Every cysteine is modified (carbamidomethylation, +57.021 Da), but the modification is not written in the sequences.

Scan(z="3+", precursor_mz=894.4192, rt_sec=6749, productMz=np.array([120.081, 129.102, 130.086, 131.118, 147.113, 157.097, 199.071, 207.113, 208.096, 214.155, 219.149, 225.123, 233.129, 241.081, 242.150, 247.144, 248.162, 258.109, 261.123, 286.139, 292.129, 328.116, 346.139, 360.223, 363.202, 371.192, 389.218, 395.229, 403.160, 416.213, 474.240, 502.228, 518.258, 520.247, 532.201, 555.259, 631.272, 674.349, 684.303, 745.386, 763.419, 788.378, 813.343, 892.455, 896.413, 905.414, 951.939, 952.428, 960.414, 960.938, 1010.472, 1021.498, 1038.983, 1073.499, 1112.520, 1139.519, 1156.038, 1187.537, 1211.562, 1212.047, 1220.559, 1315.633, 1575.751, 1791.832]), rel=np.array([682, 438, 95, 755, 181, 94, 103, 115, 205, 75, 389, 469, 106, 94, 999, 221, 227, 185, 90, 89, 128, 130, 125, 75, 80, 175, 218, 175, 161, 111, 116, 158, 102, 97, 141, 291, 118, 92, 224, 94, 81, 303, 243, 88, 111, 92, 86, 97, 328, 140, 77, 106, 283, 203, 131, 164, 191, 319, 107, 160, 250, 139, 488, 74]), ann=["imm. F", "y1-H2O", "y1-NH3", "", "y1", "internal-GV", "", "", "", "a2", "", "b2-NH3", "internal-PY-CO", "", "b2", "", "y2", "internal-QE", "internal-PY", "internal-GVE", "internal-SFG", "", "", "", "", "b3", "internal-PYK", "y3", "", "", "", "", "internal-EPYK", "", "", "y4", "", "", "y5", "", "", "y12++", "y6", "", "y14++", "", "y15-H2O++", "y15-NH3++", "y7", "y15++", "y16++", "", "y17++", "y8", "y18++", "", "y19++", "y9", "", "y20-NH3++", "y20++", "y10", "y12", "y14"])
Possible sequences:
1. LQESFGVESEPYKNLFEECFTK - near certain, 99%
Chemical formula: C121H177N27O40S | Calculated mass: 2680.2367 Da | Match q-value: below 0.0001

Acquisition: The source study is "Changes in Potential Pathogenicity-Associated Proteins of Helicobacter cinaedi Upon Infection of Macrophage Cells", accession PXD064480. organism=Helicobacter cinaedi CCUG 18818 = ATCC BAA-847. Sample details: strain: ATCC BAA-847. Digestion of the proteins employed trypsin. Data acquired on Q Exactive HF.